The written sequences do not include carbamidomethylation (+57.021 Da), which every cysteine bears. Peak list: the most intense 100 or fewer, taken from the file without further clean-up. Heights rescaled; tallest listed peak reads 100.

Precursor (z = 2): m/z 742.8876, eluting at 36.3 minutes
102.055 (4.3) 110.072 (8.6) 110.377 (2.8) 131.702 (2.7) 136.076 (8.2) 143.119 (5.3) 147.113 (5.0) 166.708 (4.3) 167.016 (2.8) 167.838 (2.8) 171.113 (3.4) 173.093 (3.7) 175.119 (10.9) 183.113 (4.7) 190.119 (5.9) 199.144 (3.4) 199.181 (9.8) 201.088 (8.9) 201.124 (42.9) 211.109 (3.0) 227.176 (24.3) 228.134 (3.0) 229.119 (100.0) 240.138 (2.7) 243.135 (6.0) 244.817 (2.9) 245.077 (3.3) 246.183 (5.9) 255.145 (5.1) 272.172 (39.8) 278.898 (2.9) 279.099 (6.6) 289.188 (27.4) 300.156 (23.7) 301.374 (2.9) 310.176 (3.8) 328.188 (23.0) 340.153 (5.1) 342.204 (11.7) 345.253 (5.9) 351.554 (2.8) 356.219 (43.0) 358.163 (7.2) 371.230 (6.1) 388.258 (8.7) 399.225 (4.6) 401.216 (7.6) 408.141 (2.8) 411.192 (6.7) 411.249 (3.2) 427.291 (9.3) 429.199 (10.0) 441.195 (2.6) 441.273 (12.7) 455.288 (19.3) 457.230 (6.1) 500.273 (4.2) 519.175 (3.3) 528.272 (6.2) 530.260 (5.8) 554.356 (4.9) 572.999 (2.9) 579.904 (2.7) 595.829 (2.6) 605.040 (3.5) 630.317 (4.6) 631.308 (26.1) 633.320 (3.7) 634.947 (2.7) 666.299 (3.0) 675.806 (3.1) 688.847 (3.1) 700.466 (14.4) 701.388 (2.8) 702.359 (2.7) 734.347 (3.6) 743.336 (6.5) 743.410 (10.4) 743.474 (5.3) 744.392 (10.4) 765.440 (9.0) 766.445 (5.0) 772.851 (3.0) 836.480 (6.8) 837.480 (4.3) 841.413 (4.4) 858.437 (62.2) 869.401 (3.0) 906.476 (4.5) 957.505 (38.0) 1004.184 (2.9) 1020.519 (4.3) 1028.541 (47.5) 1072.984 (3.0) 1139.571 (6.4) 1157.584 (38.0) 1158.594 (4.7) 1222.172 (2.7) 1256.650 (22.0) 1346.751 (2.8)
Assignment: VEVEAVNITQ(+0.98)EPR
Reliability: 99%
Molecular formula: C63H105N17O24
Share of listed intensity explained: 58%
From protein: Titin (TTN, Q8WZ42)
Position in protein: 4108-4120
Residues the ladder does not order: V1-E2, N7-I8
Explained peaks:
- 102.055: E immonium
- 143.119: internal-AV-CO
- 171.113: internal-AV
- 173.093: internal-EA-CO
- 175.119: y_1
- 201.088: internal-EA
- 201.124: a_2
- 211.109: b_2-H2O
- 228.134: internal-NI
- 229.119: b_2
- 255.145: y_2-NH3
- 272.172: y_2
- 300.156: internal-VEA
- 310.176: b_3-H2O
- 328.188: b_3
- 340.153: internal-EVE-H2O
- 358.163: internal-EVE
- 399.225: internal-VEAV
- 401.216: y_3
- 429.199: internal-EVEA
- 457.230: b_4
- 500.273: a_5
- 528.272: b_5
- 530.260: y_4
- 631.308: y_5
- 841.413: y_7-NH3
- 858.437: y_7
- 957.505: y_8
- 1028.541: y_9
- 1139.571: y_10-H2O
- 1157.584: y_10
- 1158.594: y_10 iso1
- 1256.650: y_11

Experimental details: This one is from Homo sapiens. The sample: clinical group: histologically normal; time: adult; material: heart; extract: basic reversed-phase peptide fractionation; method: basic reversed-phase fractionation, LTQ Orbitrap Velos; fraction: 12. The peptides result from digestion with trypsin. Fragmented by HCD.